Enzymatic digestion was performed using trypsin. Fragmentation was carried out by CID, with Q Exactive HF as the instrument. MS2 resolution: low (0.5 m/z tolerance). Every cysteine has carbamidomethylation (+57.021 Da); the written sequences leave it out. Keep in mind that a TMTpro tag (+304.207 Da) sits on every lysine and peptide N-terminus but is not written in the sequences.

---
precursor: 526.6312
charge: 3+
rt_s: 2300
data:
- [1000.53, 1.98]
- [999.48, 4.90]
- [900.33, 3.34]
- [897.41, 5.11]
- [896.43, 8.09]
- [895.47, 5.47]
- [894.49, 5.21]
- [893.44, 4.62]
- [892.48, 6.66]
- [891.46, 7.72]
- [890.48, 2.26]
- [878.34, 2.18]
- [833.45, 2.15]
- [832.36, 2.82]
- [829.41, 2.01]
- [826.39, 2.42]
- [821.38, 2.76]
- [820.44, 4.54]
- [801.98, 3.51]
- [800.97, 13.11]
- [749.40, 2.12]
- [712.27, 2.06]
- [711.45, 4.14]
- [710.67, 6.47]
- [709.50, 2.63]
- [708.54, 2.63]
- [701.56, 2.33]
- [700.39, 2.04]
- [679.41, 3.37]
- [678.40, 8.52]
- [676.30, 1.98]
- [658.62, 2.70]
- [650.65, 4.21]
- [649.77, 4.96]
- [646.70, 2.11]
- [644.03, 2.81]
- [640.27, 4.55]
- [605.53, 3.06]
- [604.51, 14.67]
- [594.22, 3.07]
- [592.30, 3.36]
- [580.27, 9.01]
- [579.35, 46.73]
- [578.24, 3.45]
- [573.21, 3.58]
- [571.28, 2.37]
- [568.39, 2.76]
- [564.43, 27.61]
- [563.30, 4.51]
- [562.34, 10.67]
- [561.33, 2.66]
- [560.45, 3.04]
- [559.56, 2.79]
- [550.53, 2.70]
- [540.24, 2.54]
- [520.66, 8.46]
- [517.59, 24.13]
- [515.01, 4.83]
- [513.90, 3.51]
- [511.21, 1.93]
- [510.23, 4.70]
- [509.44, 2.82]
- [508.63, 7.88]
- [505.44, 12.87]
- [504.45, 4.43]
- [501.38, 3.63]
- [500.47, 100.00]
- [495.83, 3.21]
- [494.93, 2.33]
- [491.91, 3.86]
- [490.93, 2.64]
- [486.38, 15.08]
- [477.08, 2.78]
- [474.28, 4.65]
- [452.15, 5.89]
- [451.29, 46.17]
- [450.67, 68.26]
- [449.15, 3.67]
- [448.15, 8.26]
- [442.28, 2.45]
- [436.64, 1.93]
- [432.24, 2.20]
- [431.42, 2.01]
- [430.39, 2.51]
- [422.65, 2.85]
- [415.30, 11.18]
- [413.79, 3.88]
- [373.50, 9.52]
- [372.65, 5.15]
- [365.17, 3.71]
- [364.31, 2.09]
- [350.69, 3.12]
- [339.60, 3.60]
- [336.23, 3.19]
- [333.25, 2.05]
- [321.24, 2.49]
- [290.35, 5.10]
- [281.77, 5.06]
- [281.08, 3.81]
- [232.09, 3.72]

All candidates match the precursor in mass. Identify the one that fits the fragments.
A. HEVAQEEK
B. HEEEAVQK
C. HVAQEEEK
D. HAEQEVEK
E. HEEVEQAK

It is B, HEEEAVQK.

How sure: 99%
Ions assigned: 500.47 -> b6^2+, 450.67 -> b5^2+, 579.35 -> y2, 451.29 -> y1, 564.43 -> b7^2+, 415.30 -> b4^2+, 562.34 -> y2-NH3, 580.27 -> y2 M+1, 678.40 -> y3, 520.66 -> prec-H2O^3+, 452.15 -> y1 M+1, 999.48 -> b6, 563.30 -> y2-NH3 M+1, 679.41 -> y3 M+1, 900.33 -> b5, 442.28 -> b1, 571.28 -> b2, 749.40 -> y4, 700.39 -> b3, 829.41 -> b4, 1000.53 -> b6 M+1